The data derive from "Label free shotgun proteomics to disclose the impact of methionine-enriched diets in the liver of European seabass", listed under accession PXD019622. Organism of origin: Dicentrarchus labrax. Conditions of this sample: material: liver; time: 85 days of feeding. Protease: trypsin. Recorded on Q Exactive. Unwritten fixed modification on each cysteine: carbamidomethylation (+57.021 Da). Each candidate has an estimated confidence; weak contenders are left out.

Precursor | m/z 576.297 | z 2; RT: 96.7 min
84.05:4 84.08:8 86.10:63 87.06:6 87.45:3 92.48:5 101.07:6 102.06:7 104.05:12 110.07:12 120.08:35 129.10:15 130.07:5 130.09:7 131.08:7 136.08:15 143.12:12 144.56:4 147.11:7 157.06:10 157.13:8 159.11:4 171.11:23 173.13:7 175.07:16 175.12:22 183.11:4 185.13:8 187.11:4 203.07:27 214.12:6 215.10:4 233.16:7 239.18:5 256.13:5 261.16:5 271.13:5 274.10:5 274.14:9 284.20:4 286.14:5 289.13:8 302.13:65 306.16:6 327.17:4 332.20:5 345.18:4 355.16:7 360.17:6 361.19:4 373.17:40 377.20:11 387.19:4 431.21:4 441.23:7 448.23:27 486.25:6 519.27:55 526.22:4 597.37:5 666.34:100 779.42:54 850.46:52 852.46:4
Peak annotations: 175.12 y1, 306.16 y2, 377.20 y3, 448.23 y4, 519.27 y5, 666.34 y6, 779.42 y7, 850.46 y8, 203.07 b2, 302.13 b3, 373.17 b4, 486.25 b5, 289.13 y2-NH3, 360.17 y3-NH3, 431.21 y4-NH3, 355.16 b4-H2O, 175.07 a2, 274.14 a3, 345.18 a4, 143.12 int. VA-CO, 157.13 int. AL-CO, 171.11 int. VA, 185.13 int. AL, 187.11 int. DV-CO, 214.12 int. AAA, 215.10 int. DV, 233.16 int. LF-CO, 261.16 int. LF, 284.20 int. VAL, 286.14 int. DVA, 332.20 int. ALF, 361.19 int. FAAA, 86.10 imm L/I, 104.05 imm M, 120.08 imm F
Likeliest peptide: SDVALFAAAMR [very high, 99%]
Chemical formula: C50H82N14O15S; Calculated monoisotopic mass: 1150.5805 Da; Cleavages seen: 9 of 10; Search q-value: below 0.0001; Residues the ladder does not order: S1-D2